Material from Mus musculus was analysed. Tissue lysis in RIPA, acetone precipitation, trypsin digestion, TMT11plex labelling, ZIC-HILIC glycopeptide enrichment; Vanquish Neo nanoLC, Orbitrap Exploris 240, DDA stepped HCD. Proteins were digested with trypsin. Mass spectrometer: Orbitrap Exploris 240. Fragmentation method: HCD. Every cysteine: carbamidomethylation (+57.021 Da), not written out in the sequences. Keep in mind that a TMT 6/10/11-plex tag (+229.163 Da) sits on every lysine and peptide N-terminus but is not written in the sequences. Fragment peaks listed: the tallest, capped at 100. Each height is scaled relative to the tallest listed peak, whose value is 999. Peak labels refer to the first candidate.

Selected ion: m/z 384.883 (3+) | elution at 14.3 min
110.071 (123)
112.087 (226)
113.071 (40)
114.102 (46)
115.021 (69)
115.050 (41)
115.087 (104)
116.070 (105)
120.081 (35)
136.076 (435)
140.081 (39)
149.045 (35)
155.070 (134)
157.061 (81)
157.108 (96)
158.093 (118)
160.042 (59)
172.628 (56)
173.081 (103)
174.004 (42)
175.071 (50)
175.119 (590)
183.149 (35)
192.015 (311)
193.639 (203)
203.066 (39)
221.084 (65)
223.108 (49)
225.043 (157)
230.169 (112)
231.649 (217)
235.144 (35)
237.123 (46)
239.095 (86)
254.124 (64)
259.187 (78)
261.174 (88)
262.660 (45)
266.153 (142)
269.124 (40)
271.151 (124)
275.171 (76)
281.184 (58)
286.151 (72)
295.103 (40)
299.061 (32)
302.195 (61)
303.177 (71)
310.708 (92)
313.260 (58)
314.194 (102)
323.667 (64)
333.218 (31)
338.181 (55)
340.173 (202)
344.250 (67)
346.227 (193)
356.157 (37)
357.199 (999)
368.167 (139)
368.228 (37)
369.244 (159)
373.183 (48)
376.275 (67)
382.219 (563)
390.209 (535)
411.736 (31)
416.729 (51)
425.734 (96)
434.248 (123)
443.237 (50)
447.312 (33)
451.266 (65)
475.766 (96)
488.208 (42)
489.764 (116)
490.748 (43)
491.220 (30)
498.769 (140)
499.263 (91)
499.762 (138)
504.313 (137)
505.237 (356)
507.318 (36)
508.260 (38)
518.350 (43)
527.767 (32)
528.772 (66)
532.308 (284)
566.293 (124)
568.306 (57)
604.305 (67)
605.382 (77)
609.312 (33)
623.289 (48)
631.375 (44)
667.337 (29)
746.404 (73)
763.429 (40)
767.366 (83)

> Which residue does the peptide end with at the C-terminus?
R (arginine).

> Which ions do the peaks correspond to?
175.119: y1, 303.177: y2, 390.209: y3, 505.237: y4, 604.305: y5, 767.366: y6, 193.639: b1++, 275.171: b2++, 763.429: b4, 382.219: b4++, 425.734: b5++, 489.764: b6++, 157.108: y1-H2O, 158.093: y1-NH3, 286.151: y2-NH3, 373.183: y3-NH3, 488.208: y4-NH3, 532.308: b2-NH3, 631.375: b3-NH3, 746.404: b4-NH3, 416.729: b5-H2O++, 112.087: imm(R-NH3), 136.076: imm(Y), 230.169: tag ion

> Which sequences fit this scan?
- RYVDSQR (confidence 0.99)

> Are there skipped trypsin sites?
1: after R1.